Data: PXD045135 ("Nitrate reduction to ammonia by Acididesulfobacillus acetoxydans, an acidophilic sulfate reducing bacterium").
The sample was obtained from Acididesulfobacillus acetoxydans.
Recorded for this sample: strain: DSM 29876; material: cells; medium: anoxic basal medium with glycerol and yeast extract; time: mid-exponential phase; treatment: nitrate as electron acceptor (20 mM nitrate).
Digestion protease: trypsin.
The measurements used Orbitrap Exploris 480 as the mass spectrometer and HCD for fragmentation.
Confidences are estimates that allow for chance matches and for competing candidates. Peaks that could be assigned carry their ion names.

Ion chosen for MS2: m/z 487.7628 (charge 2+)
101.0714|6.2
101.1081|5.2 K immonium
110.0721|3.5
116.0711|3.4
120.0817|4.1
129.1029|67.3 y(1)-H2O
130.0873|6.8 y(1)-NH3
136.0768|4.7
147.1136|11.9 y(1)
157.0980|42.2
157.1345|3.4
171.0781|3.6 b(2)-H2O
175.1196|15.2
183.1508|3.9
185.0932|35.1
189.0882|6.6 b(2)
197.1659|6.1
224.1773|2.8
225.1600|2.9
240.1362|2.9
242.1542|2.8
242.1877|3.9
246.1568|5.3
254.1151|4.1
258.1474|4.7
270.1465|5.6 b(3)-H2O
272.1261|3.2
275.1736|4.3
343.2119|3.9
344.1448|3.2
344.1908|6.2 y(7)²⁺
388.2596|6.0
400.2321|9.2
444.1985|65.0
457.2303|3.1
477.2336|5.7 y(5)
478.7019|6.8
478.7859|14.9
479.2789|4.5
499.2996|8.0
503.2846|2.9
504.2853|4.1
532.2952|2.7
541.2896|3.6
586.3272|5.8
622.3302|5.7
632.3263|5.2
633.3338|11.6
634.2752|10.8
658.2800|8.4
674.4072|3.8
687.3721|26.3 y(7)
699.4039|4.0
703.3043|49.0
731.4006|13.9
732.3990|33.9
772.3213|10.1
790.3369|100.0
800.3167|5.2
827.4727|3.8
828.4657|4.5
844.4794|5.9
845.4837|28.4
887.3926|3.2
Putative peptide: STVPIGTGDK
Confidence: 90%
Modified residues: none; Formula: C41H71N11O16; Share of listed intensity explained: 19%
Probable second peptide in the scan: KLVEDLQK (2+), giving 242.1877: b(2) | 275.1736: y(2) | 388.2596: y(3) | 503.2846: y(4) | 632.3263: y(5) | 731.4006: y(6) | 844.4794: y(7)